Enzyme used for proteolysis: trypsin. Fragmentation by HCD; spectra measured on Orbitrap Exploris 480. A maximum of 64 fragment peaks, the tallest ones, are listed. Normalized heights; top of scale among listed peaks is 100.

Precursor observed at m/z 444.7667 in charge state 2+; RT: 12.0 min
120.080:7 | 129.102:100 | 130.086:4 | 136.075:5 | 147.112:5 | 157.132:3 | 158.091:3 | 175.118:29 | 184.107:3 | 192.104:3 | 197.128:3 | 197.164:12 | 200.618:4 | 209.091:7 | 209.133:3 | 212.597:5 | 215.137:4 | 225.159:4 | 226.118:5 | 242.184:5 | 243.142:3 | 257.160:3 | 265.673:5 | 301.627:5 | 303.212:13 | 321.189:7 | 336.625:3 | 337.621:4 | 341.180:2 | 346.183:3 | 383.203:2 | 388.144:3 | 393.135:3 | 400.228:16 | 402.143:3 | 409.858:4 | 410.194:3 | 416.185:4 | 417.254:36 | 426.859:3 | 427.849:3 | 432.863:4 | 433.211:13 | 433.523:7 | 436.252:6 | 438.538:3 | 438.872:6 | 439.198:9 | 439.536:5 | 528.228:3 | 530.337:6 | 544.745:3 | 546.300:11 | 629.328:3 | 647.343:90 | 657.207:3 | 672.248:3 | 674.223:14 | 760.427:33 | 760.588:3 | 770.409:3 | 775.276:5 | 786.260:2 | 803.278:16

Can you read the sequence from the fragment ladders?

For the precursor at m/z 444.7667 in charge state 2+, the neutral mass is 887.519 Da.

Start at 19.018 (water plus a proton) and follow the y series from the C-terminus:
y1 175.118: +156.100 = R
y3 346.183: +171.065 = a gap (could be G + N, in either order)
y4 433.211: +87.028 = S
y5 546.300: +113.089 = L/I
y6 647.343: +101.043 = T
y7 760.427: +113.084 = L/I
From the last y ion to the whole peptide (MH+): 128.10 = K

The steps fix KLTLS<gap 171.065>R, where a mass stands for residues that they leave open. Leu and Ile weigh the same, so both are written L.

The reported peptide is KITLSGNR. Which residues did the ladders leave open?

171.065 = GN (calculated 171.064)
Calculated mass 887.519 Da; observed 887.519 Da.

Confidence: 0.99
Fragment assignments: 158.091 [y1-NH3] | 175.118 [y1] | 225.159 [b2-NH3] | 242.184 [b2] | 346.183 [y3] | 416.185 [y4-NH3] | 433.211 [y4] | 436.252 [precursor-NH3++] | 546.300 [y5] | 629.328 [y6-H2O] | 647.343 [y6] | 760.427 [y7]